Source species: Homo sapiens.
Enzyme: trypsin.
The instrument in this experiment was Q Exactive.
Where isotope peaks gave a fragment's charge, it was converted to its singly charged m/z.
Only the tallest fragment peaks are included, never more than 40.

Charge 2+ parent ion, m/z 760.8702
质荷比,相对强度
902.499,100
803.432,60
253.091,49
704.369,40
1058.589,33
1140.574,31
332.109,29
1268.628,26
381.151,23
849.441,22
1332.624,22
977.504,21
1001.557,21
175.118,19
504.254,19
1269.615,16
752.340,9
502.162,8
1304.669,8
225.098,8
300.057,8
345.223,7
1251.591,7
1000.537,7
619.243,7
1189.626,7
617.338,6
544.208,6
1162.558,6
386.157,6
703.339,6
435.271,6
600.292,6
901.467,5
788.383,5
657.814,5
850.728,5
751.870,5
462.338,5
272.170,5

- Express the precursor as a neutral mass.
  From (m/z − 1.00728) × 2 we get 1519.726 Da.

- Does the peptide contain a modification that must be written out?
  No, none.

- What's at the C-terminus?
  R = arginine.

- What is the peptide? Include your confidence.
  SEDMGVVVSLGTGNR (99%)

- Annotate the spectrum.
  902.499 (y9+) | 803.432 (y8+) | 704.369 (y7+) | 1058.589 (y11+) | 332.109 (b3+) | 1001.557 (y10+) | 175.118 (y1+) | 504.254 (y5+) | 502.162 (b5-H2O+) | 1304.669 (y13+) | 619.243 (b6+) | 1189.626 (y12+) | 617.338 (y6+) | 751.870 (prec-H2O++)

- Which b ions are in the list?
  b3 and b6.

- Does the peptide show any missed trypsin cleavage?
  Missed cleavages: none.

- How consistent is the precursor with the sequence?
  Theoretical m/z = 760.8723, thus error = -2.8 ppm.